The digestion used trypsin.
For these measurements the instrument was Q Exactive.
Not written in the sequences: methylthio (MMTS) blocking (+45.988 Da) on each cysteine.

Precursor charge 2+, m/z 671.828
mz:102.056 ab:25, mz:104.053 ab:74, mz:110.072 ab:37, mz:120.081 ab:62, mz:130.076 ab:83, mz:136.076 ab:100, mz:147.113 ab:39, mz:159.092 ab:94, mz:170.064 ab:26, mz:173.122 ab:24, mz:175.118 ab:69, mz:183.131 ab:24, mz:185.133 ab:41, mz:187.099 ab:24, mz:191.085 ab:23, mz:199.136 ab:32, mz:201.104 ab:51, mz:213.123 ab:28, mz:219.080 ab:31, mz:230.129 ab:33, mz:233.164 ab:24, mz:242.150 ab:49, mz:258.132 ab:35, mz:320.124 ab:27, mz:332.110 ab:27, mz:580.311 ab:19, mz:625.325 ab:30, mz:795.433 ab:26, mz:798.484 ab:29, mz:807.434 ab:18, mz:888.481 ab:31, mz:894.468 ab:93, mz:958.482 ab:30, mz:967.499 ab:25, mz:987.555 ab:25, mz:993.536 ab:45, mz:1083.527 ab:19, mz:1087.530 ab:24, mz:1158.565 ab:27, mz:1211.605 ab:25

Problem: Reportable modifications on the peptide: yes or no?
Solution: No, there is none to report.

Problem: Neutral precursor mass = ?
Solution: 1341.641 Da, calculated as (m/z − 1.00728) × 2.

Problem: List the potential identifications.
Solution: MSMVSNLLYER (0.99)

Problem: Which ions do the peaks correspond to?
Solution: 136.08 [Imm-Y], 894.47 [y7], 104.05 [Imm-M], 175.12 [y1], 993.54 [y8], 219.08 [b2], 332.11 [b3-H2O], 1211.61 [y10], 102.06 [Imm-E], 191.09 [a2], 580.31 [y4], 807.43 [y6]